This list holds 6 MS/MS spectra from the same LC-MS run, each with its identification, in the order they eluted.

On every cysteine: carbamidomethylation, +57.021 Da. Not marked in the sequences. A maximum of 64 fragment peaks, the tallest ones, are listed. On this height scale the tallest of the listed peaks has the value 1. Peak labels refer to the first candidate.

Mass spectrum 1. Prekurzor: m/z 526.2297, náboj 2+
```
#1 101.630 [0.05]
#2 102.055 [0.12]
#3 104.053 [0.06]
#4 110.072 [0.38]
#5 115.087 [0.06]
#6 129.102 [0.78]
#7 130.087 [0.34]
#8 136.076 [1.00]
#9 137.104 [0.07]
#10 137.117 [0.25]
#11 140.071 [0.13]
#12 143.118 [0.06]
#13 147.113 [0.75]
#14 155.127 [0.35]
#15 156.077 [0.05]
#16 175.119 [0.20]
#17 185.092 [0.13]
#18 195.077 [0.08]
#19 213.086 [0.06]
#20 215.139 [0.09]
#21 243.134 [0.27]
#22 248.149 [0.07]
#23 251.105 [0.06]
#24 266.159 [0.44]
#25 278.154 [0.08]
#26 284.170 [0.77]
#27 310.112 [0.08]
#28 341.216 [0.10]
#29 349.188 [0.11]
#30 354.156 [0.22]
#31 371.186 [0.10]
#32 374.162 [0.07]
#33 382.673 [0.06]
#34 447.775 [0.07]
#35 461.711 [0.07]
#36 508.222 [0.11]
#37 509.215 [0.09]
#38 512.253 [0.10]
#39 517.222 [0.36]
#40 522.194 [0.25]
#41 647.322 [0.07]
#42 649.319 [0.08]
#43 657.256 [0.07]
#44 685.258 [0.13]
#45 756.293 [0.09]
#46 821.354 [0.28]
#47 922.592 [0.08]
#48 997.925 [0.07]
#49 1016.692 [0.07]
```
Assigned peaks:
147.11	y(1) +K
278.15	y(2) +M
349.19	y(3) +A
512.25	y(4) +Y
649.32	y(5) +H
382.67	y(6)^2 +N[Deamidated]
821.35	y(7) +G
461.71	y(8)^2 +T
129.10	y(1)-18
130.09	y(1)-17
374.16	y(6)-17^2
213.09	b(2)-18
522.19	b(5)-18
685.26	b(6)-18
756.29	b(7)-18
102.06	a(1)
517.22	prec-18^2
310.11	internal-GN[Deamidated]H
104.05	Imm-M
110.07	Imm-H
136.08	Imm-Y
Candidate: ETGN[Deamidated]HYAMK 99%
Share of listed intensity explained: 56%; Observed mass: 1050.445 Da

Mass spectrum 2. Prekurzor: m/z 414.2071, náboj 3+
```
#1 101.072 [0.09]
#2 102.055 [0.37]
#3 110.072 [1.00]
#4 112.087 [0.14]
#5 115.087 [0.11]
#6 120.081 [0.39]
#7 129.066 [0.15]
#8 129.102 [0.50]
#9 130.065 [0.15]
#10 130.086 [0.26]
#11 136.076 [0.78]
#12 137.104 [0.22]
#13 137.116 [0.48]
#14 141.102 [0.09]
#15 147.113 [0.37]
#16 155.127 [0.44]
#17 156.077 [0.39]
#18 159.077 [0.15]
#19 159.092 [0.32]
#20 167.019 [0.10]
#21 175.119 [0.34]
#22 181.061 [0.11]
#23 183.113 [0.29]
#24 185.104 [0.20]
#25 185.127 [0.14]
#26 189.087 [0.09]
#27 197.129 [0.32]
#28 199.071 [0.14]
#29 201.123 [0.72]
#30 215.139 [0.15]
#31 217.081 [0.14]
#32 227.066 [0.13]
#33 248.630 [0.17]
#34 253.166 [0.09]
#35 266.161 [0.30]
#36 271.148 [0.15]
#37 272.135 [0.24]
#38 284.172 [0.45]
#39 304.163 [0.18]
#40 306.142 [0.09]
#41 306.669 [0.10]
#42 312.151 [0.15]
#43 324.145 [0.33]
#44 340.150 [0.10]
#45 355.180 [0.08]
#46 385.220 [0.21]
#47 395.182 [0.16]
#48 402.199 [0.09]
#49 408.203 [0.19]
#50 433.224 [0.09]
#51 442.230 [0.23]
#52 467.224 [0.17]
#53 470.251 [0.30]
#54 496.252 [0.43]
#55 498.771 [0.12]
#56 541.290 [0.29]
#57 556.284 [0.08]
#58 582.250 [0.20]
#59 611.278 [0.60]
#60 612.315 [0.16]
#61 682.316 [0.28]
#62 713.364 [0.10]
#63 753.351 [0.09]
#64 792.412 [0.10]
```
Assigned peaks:
147.11	y(1) +K
284.17	y(2) +H
470.25	y(3) +W
541.29	y(4) +A
271.15	y(4)^2
306.67	y(5)^2 +A
442.23	y(7)^2 +RN[Deamidated]
498.77	y(8)^2 +I
556.28	y(9)^2 +D
129.10	y(1)-18
130.09	y(1)-17
266.16	y(2)-18
227.07	b(2)-18
340.15	b(3)-18
496.25	b(4)-18
248.63	b(4)-18^2
611.28	b(5)-18
306.14	b(5)-18^2
682.32	b(6)-18
753.35	b(7)-18
102.06	a(1)
217.08	a(2)
408.20	prec-18^3
272.14	internal-RN[Deamidated]
324.15	internal-WH
385.22	internal-DIR
395.18	internal-AWH
110.07	Imm-H
112.09	Imm-R-17
159.09	Imm-W
Candidate: EDIRN[Deamidated]AAWHK 99%
Share of listed intensity explained: 52%; Observed mass: 1239.599 Da

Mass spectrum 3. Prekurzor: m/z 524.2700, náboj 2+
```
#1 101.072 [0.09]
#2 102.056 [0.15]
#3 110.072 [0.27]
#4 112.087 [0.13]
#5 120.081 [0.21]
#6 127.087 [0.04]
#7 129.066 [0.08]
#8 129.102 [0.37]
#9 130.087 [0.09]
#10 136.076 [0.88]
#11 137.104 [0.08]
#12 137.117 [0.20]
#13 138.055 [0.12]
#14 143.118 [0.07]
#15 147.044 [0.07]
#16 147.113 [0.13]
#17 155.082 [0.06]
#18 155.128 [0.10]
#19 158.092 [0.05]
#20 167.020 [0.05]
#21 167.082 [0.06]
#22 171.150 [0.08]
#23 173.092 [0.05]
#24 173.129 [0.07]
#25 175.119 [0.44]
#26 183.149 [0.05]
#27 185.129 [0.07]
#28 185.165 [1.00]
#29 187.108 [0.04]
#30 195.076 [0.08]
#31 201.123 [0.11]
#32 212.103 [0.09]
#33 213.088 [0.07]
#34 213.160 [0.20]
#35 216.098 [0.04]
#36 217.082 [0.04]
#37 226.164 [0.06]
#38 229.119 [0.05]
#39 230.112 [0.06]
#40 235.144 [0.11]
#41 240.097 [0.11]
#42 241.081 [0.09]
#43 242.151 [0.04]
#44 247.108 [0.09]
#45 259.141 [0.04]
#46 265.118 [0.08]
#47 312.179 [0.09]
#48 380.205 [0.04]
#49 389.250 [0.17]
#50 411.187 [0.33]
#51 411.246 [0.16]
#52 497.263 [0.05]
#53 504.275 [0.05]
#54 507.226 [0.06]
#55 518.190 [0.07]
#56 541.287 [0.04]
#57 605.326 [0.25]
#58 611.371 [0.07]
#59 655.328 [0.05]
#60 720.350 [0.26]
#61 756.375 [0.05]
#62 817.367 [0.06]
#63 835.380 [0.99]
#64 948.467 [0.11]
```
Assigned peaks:
175.12	y(1) +R
389.25	y(3) +IT
504.28	y(4) +N[Deamidated]
605.33	y(5) +T
720.35	y(6) +D
835.38	y(7) +D
948.47	y(8) +I
213.16	b(2) +VI
158.09	y(1)-17
259.14	y(2)-17
817.37	y(7)-18
185.17	a(2)
112.09	Imm-R-17
Candidate: VIDDTN[Deamidated]ITR 99%
Share of listed intensity explained: 40%; Observed mass: 1046.525 Da

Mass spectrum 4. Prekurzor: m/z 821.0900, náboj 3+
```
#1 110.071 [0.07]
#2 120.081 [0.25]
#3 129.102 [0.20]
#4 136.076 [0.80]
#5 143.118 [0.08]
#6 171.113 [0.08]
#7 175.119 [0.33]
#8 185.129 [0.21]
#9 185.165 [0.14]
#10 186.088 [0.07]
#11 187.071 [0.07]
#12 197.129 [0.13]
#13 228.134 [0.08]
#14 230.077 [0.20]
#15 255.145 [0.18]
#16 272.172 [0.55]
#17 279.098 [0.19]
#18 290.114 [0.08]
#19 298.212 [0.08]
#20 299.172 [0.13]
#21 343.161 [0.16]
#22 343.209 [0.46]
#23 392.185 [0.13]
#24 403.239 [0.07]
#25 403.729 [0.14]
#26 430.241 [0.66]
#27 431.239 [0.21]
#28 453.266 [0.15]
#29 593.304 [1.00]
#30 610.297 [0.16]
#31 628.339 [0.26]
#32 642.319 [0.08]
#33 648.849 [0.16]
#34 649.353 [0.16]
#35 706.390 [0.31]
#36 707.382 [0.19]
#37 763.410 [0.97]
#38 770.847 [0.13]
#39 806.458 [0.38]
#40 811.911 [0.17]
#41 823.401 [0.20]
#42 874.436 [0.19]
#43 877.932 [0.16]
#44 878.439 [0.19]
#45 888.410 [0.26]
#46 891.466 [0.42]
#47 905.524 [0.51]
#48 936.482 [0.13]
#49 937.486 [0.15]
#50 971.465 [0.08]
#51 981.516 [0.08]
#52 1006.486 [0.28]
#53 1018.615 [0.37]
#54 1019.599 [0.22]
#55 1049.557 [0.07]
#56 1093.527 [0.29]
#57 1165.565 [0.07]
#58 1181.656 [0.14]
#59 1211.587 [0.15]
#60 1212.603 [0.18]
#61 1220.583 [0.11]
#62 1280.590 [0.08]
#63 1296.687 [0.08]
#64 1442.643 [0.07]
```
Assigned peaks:
175.12	y(1) +R
272.17	y(2) +P
343.21	y(3) +A
430.24	y(4) +S
593.30	y(5) +Y
706.39	y(6) +L
763.41	y(7) +G
891.47	y(8) +Q
1006.49	y(9) +D
1093.53	y(10) +S
1442.64	y(13) +YDA
171.11	b(2) +LG
707.38	b(8)
806.46	b(9) +V
403.73	b(9)^2
905.52	b(10) +V
453.27	b(10)^2
1018.62	b(11) +I
1181.66	b(12) +Y
1296.69	b(13) +D
648.85	b(13)^2
877.93	b(18)^2
255.15	y(2)-17
874.44	y(8)-17
1165.57	y(23)-17^2
143.12	a(2)
186.09	internal-QG
187.07	internal-DA
228.13	internal-VGA
279.10	internal-YD
299.17	internal-QGL
392.19	internal-IYD
110.07	Imm-H
136.08	Imm-Y
649.35	b(13)^2 13C
878.44	b(18)^2 13C
Candidate: LGVGAATHVVIYDASDQGLYSAPR as its M+1 isotope 90%
Share of listed intensity explained: 70%; Observed mass: 2460.248 Da (M+1 peak)

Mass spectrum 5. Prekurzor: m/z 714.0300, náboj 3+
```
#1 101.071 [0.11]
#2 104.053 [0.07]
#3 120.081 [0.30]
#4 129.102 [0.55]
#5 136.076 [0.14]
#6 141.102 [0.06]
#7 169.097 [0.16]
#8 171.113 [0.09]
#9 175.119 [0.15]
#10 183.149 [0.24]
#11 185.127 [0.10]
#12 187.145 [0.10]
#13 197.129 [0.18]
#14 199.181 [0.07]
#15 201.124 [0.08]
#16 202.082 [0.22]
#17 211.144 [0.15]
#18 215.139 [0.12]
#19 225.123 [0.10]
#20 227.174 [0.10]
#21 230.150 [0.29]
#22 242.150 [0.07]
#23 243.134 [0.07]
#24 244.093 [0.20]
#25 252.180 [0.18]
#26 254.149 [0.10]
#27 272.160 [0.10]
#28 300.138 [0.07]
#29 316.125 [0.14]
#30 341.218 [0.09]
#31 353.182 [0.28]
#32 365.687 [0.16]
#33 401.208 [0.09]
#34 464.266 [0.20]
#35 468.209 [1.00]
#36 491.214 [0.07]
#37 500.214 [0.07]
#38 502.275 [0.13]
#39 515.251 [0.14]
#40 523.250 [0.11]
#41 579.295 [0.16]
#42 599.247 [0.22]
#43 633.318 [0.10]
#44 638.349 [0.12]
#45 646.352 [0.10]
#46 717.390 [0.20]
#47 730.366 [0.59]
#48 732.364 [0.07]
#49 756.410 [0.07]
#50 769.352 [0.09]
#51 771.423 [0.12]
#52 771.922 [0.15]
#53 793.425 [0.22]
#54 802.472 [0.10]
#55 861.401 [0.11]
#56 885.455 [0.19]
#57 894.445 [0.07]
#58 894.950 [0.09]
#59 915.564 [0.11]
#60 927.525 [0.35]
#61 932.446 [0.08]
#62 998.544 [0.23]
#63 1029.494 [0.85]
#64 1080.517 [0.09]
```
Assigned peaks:
175.12	y(1) +R
502.28	y(4) +QQA
633.32	y(5) +M
730.37	y(6) +P
365.69	y(6)^2
861.40	y(7) +M
932.45	y(8) +A
1029.49	y(9) +P
515.25	y(9)^2
579.30	y(10)^2 +K
771.42	y(14)^2
894.45	y(16)^2 +DM
225.12	b(2) +[Gln->pyro-Glu]-QI
353.18	b(3) +Q
468.21	b(4) +D
599.25	b(5) +M
769.35	b(7) +LG
885.46	y(16)-18^2
197.13	a(2)
141.10	internal-PA-28
169.10	internal-PA
171.11	internal-LG
187.15	internal-LT-28
215.14	internal-LT
230.15	internal-TK
242.15	internal-IQ
244.09	internal-QD
254.15	internal-GLT-18
272.16	internal-GLT
300.14	internal-PAM
101.07	Imm-Q
104.05	Imm-M
771.92	y(14)^2 13C
894.95	y(16)^2 13C
Candidate: [Gln->pyro-Glu]-QIQDMLGLTKPAMPMQQAR 99%
Share of listed intensity explained: 58%; Observed mass: 2139.068 Da

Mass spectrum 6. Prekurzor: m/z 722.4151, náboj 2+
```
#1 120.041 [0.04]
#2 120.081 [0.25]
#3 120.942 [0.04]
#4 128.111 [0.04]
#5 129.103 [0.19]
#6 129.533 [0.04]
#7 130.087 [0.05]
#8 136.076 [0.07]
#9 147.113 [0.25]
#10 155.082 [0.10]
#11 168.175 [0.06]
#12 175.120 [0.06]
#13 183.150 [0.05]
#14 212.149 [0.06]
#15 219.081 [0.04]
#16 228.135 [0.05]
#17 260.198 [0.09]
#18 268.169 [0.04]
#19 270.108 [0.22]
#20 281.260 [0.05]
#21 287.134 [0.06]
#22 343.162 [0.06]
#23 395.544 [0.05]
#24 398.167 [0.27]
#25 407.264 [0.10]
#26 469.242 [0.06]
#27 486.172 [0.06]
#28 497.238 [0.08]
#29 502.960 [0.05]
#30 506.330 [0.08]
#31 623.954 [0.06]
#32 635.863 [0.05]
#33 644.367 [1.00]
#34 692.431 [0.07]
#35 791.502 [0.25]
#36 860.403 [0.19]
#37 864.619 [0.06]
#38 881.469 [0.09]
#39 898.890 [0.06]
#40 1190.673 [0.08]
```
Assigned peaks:
147.11	y(1) +K
260.20	y(2) +I
407.26	y(3) +F
506.33	y(4) +V
692.43	y(6) +SV
791.50	y(7) +V
1190.67	y(11)
644.37	y(12)^2 +P
130.09	y(1)-17
129.10	a(1)
155.08	internal-PG
228.14	internal-QV
270.11	internal-PGD
343.16	internal-DQV
398.17	internal-PGDQ
497.24	internal-PGDQV
120.08	Imm-F
Candidate: [Carbamyl]-IPGDQVVSVVFIK 99%
Share of listed intensity explained: 70%; Observed mass: 1442.816 Da

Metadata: Taxon: Homo sapiens. Proteome characterization of gland-confined prostate tumours and adjacent non-malignant prostate tissue from formalin-fixed paraffin-embedded radical prostatectomy specimens. Each sample was quantified against a spiked-in Super-SILAC standard and fractionated by strong anion exchange; this part holds five samples of six fractions each. The sample: material: prostate tissue, formalin-fixed paraffin-embedded; method: Super-SILAC spike-in standard, SAX fractionation, Q Exactive; extract: whole cell protein extract, FASP digest. The protease used was trypsin. The spectra were recorded with HCD fragmentation.